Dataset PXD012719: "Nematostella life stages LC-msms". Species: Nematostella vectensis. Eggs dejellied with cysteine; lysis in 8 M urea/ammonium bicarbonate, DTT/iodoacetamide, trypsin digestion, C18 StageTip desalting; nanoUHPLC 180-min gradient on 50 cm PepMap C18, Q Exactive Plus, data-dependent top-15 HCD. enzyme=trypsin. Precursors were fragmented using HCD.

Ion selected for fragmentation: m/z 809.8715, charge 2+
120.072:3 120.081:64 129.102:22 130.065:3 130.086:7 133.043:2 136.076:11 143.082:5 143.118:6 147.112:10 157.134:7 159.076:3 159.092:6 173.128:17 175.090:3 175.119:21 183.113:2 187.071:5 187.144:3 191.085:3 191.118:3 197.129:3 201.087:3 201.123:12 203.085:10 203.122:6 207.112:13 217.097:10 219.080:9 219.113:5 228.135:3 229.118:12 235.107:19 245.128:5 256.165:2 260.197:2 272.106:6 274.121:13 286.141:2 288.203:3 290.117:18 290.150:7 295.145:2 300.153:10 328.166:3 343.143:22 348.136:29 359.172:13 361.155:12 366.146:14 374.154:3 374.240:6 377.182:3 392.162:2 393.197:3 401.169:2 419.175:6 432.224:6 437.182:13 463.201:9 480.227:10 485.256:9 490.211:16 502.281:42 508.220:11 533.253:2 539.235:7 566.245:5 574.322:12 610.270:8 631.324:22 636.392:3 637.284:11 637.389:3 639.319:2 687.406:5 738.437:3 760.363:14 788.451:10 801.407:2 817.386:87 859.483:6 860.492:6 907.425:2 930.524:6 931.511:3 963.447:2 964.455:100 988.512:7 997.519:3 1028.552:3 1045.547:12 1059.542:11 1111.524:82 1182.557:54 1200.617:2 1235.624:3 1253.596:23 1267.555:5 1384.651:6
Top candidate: FSMAAFFGEEPVMR [secure]
Elemental formula: C74H107N17O20S2
Calculated monoisotopic mass: 1617.7320 Da
Matched intensity: 68%
Bonds covered: 10 of 13
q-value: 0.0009
Specificity: one end was not made by the enzyme
Annotated peaks:
| m/z | ion |
|---|---|
| 175.119 | y1 |
| 502.281 | y4 |
| 631.324 | y5 |
| 760.363 | y6 |
| 817.386 | y7 |
| 964.455 | y8 |
| 1111.524 | y9 |
| 1182.557 | y10 |
| 1253.596 | y11 |
| 1384.651 | y12 |
| 235.107 | b2 |
| 366.146 | b3 |
| 437.182 | b4 |
| 508.220 | b5 |
| 485.256 | y4-NH3 |
| 217.097 | b2-H2O |
| 348.136 | b3-H2O |
| 419.175 | b4-H2O |
| 490.211 | b5-H2O |
| 637.284 | b6-H2O |
| 207.112 | a2 |
| 480.227 | a5 |
| 143.082 | internal AA |
| 159.076 | internal GE-CO |
| 175.090 | internal MA-CO |
| 187.071 | internal GE |
| 191.085 | internal SM-CO |
| 191.118 | internal AF-CO |
| 197.129 | internal PV |
| 203.085 | internal MA |
| 219.080 | internal SM |
| 219.113 | internal AF |
| 272.106 | internal SMA-H2O |
| 274.121 | internal MAA |
| 290.117 | internal SMA |
| 290.150 | internal AAF |
| 295.145 | internal FF |
| 328.166 | internal PVM |
| 361.155 | internal SMAA |
| 120.081 | imm F |